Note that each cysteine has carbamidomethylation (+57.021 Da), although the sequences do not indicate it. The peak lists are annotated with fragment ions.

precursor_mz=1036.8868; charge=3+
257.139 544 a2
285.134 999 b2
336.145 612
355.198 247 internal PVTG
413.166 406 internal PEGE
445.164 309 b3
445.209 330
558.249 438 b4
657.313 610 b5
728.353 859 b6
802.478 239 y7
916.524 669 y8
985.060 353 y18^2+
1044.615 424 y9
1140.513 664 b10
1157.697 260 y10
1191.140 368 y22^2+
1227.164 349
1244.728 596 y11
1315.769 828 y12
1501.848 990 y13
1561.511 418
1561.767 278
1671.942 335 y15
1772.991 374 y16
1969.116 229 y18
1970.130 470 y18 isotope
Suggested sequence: HFCIVAPEGEPVTGIWASLKNNILSSIR
Estimated confidence: 99%
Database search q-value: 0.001
Species: Rattus norvegicus
Precursor neutral mass: 3107.639 Da
Residues the ladder does not order: H1-F2, P7-E10, P11-V12, G14-I15, N22-R28

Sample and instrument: Source species: Rattus norvegicus. Sample conditions: method: nanoLC-MS/MS, data-dependent acquisition, label-free. Enzymatic digestion was performed using trypsin.